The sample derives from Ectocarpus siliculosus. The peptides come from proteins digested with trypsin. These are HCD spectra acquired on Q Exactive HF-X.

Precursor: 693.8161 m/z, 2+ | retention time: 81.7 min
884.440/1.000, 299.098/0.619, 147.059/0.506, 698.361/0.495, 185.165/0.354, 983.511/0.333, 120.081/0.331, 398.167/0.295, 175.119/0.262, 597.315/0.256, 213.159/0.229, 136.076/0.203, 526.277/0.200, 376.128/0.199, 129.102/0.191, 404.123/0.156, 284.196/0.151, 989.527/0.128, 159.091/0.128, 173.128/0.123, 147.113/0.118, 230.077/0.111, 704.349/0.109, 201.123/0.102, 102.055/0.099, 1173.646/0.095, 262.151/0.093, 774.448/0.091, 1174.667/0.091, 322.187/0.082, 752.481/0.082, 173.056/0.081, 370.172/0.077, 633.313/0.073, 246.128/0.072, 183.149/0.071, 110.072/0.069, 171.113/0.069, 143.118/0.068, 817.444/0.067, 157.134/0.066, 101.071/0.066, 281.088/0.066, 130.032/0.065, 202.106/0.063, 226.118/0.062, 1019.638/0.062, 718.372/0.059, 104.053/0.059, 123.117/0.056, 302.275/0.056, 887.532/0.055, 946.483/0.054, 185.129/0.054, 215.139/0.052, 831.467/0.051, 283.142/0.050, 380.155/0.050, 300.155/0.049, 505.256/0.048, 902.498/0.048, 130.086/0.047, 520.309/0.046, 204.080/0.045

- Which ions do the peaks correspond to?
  {"y1 +R": 175.119, "y2 +F": 322.187, "y4 +GF": 526.277, "y5 +A": 597.315, "y6 +T": 698.361, "y7 +W": 884.440, "y8 +V": 983.511, "b2 +DG": 173.056, "b3 +G": 230.077, "b4 +C(+71.04)": 404.123, "a4": 376.128, "Imm-F": 120.081, "Imm-W": 159.091}

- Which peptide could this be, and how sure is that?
  - DGGC(+71.04)VWTAGFFR, probability 90%

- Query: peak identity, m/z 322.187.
  At m/z 322.187: y2, corresponding to the last 2 residues (FR), charge 1+.

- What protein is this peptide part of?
  Uncharacterized protein (Esi_0417_0002, D7G0Q4), residues 155 to 166.